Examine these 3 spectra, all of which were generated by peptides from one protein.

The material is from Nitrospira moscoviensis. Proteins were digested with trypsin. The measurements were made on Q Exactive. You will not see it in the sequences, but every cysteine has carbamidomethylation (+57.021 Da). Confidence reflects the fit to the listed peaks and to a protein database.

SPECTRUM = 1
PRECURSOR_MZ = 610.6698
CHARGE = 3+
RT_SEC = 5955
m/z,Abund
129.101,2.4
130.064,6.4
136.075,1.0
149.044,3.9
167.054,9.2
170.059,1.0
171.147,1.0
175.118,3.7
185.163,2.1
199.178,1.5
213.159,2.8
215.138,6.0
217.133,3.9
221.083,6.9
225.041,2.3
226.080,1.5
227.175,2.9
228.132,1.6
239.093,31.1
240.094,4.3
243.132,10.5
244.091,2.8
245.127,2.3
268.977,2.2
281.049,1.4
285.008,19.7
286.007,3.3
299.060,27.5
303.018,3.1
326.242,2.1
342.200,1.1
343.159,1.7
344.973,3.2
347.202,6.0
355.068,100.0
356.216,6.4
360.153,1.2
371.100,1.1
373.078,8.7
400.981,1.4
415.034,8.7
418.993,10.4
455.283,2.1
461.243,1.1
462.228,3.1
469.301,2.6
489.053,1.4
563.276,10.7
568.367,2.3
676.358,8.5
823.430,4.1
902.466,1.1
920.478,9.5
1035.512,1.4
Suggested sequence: LELLVVQDPFLTDTAR
Match confidence: secure
Also possible: none close
Ion assignments:
y1	175.118
y3	347.202
y4	462.228
y5	563.276
y6	676.358
y7	823.430
y8	920.478
y9	1035.512
b2	243.132
b3	356.216
b4	469.301
b5	568.367
y8-18	902.466
a2	215.138
int LLV	326.242
int VQD	343.159
int DPF	360.153
int ELLV	455.283

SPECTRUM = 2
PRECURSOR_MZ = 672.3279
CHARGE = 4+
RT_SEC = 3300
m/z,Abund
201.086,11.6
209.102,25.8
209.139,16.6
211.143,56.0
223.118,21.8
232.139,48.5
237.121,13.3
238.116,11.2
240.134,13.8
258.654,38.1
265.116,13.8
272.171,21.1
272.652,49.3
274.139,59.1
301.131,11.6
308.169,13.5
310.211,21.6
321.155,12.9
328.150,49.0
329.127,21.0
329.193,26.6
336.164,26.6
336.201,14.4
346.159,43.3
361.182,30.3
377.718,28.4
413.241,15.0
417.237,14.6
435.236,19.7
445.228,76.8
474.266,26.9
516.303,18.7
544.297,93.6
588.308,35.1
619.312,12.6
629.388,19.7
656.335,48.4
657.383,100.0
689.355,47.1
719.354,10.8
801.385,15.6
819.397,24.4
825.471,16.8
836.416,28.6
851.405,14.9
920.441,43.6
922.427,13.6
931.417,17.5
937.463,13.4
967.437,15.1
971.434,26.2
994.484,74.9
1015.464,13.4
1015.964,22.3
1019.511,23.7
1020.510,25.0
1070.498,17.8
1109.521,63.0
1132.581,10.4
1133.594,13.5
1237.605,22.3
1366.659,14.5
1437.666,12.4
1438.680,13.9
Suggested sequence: HAHVVLPACTYAEKDGTFTNLEGR
Match confidence: secure
Also possible: none close
Ion assignments:
y2	232.139
y3	361.182
y4	474.266
y5	588.308
y6	689.355
y7	836.416
y8	937.463
y9	994.484
y10	1109.521
y11	1237.605
y11^2+	619.312
y12	1366.659
y13^2+	719.354
y15^2+	851.405
y16^2+	931.417
y18^2+	1015.464
b2	209.102
b3	346.159
b4	445.228
b4^2+	223.118
b5	544.297
b5^2+	272.652
b6	657.383
b6^2+	329.193
b7^2+	377.718
b8	825.471
b8^2+	413.241
y7-17	819.397
y8-17	920.441
y16-18^2+	922.427
b3-18	328.150
a4	417.237
a5	516.303
a6	629.388
int AE	201.086
int LP	211.143
int TY-28	237.121
int TY	265.116
int AHV	308.169
int VLP	310.211
int PAC	329.127
int HVV	336.201
y18^2+ 13C	1015.964

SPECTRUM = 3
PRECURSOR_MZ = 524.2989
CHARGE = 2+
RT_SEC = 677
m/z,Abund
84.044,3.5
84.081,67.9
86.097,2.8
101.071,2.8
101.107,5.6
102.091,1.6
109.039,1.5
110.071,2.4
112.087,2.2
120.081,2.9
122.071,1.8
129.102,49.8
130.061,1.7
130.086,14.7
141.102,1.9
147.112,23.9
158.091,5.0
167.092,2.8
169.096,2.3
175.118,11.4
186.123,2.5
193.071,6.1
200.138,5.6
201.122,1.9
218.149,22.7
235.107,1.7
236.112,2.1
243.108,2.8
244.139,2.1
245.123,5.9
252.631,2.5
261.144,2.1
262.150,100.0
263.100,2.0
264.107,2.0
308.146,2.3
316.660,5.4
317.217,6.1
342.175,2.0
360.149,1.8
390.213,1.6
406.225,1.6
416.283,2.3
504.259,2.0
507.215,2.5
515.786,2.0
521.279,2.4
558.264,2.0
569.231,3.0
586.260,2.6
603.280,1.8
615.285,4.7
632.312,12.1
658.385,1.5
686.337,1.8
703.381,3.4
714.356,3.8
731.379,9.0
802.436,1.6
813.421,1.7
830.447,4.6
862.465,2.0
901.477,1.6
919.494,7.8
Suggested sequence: KGGFNQVVAK
Match confidence: secure
Also possible: none close
Ion assignments:
y1	147.112
y2	218.149
y3	317.217
y4	416.283
y6	658.385
y9	919.494
b2	186.123
b4	390.213
b5	504.259
b5^2+	252.631
b6	632.312
b6^2+	316.660
b7	731.379
b8	830.447
b9	901.477
y1-18	129.102
y1-17	130.086
y2-18	200.138
y2-17	201.122
b2-17	169.096
b6-17	615.285
b6-17^2+	308.146
b7-17	714.356
b8-17	813.421
a1	101.107
a7	703.381
precursor-17^2+	515.786
int NQV	342.175
Imm-Q-17	84.044
Imm-K-17	84.081
Imm-Q	101.071
Imm-F	120.081

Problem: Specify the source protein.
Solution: Putative NADH-quinone oxidoreductase, subunit G (NITMOv2_0163, A0A0K2G6N0).

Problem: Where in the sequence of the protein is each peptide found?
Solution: KGGFNQVVAK (183-192), LELLVVQDPFLTDTAR (654-669), HAHVVLPACTYAEKDGTFTNLEGR (670-693).

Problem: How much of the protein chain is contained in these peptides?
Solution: Residues covered: 50; residues in the protein: 901; coverage: 6%.